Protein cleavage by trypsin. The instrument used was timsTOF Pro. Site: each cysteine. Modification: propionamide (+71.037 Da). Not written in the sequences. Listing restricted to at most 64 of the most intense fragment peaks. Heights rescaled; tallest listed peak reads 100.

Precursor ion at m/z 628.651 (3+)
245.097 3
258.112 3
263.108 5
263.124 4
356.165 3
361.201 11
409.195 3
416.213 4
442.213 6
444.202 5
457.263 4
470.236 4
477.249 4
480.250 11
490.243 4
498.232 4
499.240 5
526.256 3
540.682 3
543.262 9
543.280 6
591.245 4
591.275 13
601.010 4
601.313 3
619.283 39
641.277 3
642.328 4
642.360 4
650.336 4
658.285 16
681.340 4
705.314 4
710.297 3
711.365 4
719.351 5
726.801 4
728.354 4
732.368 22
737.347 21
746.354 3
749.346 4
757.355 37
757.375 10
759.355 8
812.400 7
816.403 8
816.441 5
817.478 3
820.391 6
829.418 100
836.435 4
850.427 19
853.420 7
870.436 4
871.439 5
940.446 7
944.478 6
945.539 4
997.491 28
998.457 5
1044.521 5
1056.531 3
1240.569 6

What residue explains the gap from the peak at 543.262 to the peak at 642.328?
The interval measures 99.066 and matches valine (V), residue mass 99.068.

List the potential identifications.
- VPMNTVDLGQPIEEWR [firm]

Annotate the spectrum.
y2+ = 361.201, y3+ = 490.243, y4+ = 619.283, y5+ = 732.368, y6+ = 829.418, b4+ = 442.213, b5+ = 543.262, b6+ = 642.328, b7+ = 757.355, b8+ = 870.436, y6-NH3+ = 812.400, y7-NH3+ = 940.446, y7-H2O++ = 470.236, y8-NH3+ = 997.491, y8-NH3++ = 499.240, b8-NH3+ = 853.420, internal PMNTVD = 658.285, b8+ 13C = 871.439

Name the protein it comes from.
Synaptotagmin-2 (SYT2, Q8N9I0), residues 243 to 258.

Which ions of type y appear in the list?
y2, y3, y4, y5 and y6.

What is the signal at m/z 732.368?
m/z 732.368 represents y5+, namely the last 5 residues (IEEWR), charge 1+.

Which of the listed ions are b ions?
b4, b5, b6, b7 and b8.